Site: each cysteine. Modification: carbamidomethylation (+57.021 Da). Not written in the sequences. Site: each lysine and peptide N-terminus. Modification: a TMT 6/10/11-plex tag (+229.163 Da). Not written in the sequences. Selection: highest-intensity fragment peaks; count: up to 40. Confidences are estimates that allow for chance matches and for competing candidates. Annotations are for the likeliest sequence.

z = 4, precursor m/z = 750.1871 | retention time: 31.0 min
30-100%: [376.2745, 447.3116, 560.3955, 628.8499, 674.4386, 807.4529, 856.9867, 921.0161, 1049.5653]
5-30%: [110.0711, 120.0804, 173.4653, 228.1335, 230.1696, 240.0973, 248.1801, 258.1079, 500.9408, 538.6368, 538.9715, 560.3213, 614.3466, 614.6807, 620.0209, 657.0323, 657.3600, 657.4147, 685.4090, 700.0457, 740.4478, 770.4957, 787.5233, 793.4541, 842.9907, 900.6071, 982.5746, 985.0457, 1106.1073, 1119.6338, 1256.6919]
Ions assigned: 376.2745 = y1, 447.3116 = y2, 560.3955 = y3, 674.4386 = y4, 787.5233 = y5, 900.6071 = y6, 740.4478 = b5, 982.5746 = b7, 1119.6338 = b8, 560.3213 = b8^2+, 1256.6919 = b9, 628.8499 = b9^2+, 500.9408 = b11^3+, 807.4529 = b12^2+, 538.6368 = b12^3+, 856.9867 = b13^2+, 921.0161 = b14^2+, 614.3466 = b14^3+, 985.0457 = b15^2+, 657.0323 = b15^3+, 1049.5653 = b16^2+, 700.0457 = b16^3+, 1106.1073 = b17^2+, 657.4147 = y4-NH3, 770.4957 = y5-NH3, 228.1335 = VQ internal, 240.0973 = QE-H2O internal, 258.1079 = QE internal, 110.0711 = immonium H, 120.0804 = immonium F, 230.1696 = whole tag, 538.9715 = b12^3+ isotope, 614.6807 = b14^3+ isotope
Proposed peptides:
* PATLQIEHHPFLVQQELLNLAK 0.99
Formula: C133[13C]8H227N33[15N]2O36
Calculated mass: 2996.7217 Da
Mass error: -0.8 ppm
Cleavages seen: 15 of 21
From protein: NAD(P)H-dependent D-xylose reductase-like protein (CTHT_0056950, G0SCE7)
Protein positions: 187-208
Species: Chaetomium thermophilum
Neutral mass: 2996.719 Da
Residues the ladder does not order: P1-Q5, I6-E7, P10-F11

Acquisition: Taxonomy: Thermochaetoides thermophila. Experimental condition: strain: CGMCC 3.17990; material: mycelium; medium: CCM medium; time: 3 days growth; temperature: 30, 50 and 55 °C mixed in one TMT set; fraction: 17. Digestion was done with trypsin. Mass spectrometer: Q Exactive Plus. Fragmentation method: HCD.